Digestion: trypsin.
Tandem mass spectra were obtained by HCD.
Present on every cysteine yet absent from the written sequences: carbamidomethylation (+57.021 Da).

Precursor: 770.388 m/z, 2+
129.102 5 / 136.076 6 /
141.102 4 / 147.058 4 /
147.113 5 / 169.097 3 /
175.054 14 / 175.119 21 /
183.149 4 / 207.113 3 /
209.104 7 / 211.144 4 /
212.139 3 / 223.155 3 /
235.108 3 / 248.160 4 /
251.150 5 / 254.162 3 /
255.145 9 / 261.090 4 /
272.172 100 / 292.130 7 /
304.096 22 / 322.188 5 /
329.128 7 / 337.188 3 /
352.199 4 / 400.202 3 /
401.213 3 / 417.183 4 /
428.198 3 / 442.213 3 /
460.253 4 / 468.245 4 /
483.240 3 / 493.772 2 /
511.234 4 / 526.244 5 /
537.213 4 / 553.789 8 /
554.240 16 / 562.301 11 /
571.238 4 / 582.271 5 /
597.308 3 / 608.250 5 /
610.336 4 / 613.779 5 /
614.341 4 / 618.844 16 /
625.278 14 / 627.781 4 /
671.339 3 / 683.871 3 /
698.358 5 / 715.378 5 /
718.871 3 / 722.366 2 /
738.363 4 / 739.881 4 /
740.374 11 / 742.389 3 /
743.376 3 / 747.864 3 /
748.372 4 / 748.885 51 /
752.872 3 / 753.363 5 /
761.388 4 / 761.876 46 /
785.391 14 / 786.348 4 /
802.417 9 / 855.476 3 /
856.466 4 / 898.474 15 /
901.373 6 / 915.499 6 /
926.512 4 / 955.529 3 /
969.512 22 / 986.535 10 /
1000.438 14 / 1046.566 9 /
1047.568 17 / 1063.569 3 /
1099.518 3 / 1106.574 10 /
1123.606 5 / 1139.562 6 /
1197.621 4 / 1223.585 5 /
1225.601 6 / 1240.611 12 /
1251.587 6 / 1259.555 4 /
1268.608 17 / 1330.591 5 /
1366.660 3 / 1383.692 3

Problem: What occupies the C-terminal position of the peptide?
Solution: Arginine [R].

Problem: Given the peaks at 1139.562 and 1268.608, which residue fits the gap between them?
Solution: Difference 129.046, in line with glutamate (E) (residue mass 129.043).

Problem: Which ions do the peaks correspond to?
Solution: 175.12 y(1)+; 272.17 y(2)+; 401.21 y(3)+; 614.34 y(5)+; 715.38 y(6)+; 802.42 y(7)+; 915.50 y(8)+; 986.54 y(9)+; 493.77 y(9)++; 1123.61 y(10)+; 562.30 y(10)++; 618.84 y(11)++; 175.05 b(1)+; 304.10 b(2)+; 417.18 b(3)+; 554.24 b(4)+; 625.28 b(5)+; 738.36 b(6)+; 1139.56 b(10)+; 1268.61 b(11)+; 254.16 y(2)-H2O+; 255.15 y(2)-NH3+; 597.31 y(5)-NH3+; 698.36 y(6)-NH3+; 785.39 y(7)-NH3+; 898.47 y(8)-NH3+; 969.51 y(9)-NH3+; 1106.57 y(10)-NH3+; 553.79 y(10)-NH3++; 610.34 y(11)-NH3++; 1251.59 b(11)-NH3+; 147.06 a(1)+; 526.24 a(4)+; 1240.61 a(11)+; 761.39 p-H2O++; 761.88 p-NH3++; 209.10 HA internal; 223.16 LH-CO internal; 251.15 LH internal; 322.19 LHA internal

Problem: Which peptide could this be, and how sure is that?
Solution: (carb)-MELHALSTGREPR
P(correct): 99%

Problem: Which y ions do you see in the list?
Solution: y1, y2, y3, y5, y6, y7, y8, y9, y10 and y11.